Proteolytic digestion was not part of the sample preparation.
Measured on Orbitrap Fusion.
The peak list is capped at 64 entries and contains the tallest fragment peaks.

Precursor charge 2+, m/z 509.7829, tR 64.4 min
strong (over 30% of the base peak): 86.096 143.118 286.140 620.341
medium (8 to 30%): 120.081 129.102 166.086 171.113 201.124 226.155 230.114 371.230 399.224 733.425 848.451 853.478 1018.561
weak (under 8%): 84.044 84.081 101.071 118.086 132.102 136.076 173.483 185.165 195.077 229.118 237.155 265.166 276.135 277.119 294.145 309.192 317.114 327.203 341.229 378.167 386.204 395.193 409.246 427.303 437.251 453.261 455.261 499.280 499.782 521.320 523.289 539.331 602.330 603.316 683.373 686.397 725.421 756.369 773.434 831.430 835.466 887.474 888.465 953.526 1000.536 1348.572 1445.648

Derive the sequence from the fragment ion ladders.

From precursor m/z 509.7829 and charge 2+, the neutral mass comes to 1017.551 Da.

y series | from C-terminus | start H2O + H+ (19.018):
y1 166.086: +147.068 = F
y2 294.145: +128.059 = Q
y3 395.193: +101.048 = T
y4 523.289: +128.096 = K
y5 620.341: +97.052 = P
y6 733.425: +113.084 = L/I
y7 848.451: +115.026 = D
MH+ - last y ion: 170.11 = maybe A + V, or G + L/I; order not shown

Series: b; read from: N-terminus; start: a proton (1.007):
b2 171.113: +170.106 = maybe A + V, or G + L/I; order not shown
b3 286.140: +115.027 = D
b4 399.224: +113.084 = L/I
b(n) 725.421: +326.197 = an unresolved gap
b(n) 853.478: +128.057 = Q
Spacing between the final b ion and MH+ minus water: 147.07 = F

Sequence with mass gaps: (170.106 Da)DLPKTQF. Mass does not tell L from I, so L stands for either.

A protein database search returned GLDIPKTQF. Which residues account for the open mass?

GL accounts for the 170.106 gap (calc. 170.106).
The peptide's calculated mass is 1017.549 Da.

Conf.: secure, 99%
Explained peaks:
620.341  y5
143.118  a2
86.096  immonium L/I
286.140  b3
848.451  y7
1018.561  parent
171.113  b2
853.478  b8
226.155  internal PK
399.224  b4
371.230  a4
120.081  immonium F
166.086  y1
201.124  internal LD-CO
733.425  y6
230.114  internal TQ
603.316  y5-NH3
455.261  internal PKTQ
84.081  immonium K-NH3
327.203  internal PKT
523.289  y4
602.330  y5-H2O
229.118  internal LD
835.466  b8-H2O
395.193  y3
831.430  y7-NH3
277.119  y2-NH3
725.421  b7
276.135  y2-H2O
84.044  immonium Q-NH3
378.167  y3-NH3
101.071  immonium Q
294.145  y2
309.192  internal PKT-H2O
Likely interfering peptide: RLAPTFSNL/2 at m/z 509.79, with y1 132.102, b3 341.229, b5 539.331, b6 686.397, b7 773.434, b8 887.474